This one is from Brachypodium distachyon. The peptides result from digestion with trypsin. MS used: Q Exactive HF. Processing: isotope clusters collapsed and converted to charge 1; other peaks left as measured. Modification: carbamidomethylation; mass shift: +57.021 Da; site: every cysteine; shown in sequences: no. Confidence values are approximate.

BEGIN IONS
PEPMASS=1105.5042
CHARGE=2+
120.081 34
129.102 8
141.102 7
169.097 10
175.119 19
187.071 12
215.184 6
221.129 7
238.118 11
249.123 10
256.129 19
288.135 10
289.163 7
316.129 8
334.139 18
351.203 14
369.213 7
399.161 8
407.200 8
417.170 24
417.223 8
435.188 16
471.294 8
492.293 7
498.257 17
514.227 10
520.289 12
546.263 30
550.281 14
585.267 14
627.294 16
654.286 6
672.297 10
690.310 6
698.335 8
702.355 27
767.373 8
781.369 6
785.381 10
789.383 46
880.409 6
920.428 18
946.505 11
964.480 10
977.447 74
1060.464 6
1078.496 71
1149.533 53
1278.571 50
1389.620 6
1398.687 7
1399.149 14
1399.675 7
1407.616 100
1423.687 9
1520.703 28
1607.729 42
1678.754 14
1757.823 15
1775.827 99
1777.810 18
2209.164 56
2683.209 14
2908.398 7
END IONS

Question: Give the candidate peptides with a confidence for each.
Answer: EGFTPASIEEATGMSGVEQNR
Probability: 99%
Competing matches: none found

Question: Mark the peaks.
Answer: imm F (120.081), int(PA-CO) (141.102), int(PA) (169.097), y1 (175.119), b2 (187.071), int(FT-CO) (221.129), int(PAS-H2O) (238.118), int(FT) (249.123), int(PAS) (256.129), y2 (289.163), b3-H2O (316.129), b3 (334.139), int(PASI) (369.213), y3 (417.223), b4 (435.188), int(PASIE) (498.257), b5-H2O (514.227), y4 (546.263), b6-H2O (585.267), b7-H2O (672.297), b7 (690.310), y6 (702.355), b8-H2O (785.381), y7 (789.383), y8 (920.428), y9 (977.447), y10 (1078.496), y11 (1149.533), y12 (1278.571), y13-H2O (1389.620), y13 (1407.616), y14 (1520.703), y15 (1607.729), y17-H2O (1757.823), y17 (1775.827)

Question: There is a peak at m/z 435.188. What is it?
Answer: The identity of the m/z 435.188 peak is b4: the first 4 residues (EGFT), charge 1+.

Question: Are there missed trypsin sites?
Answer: No site was missed.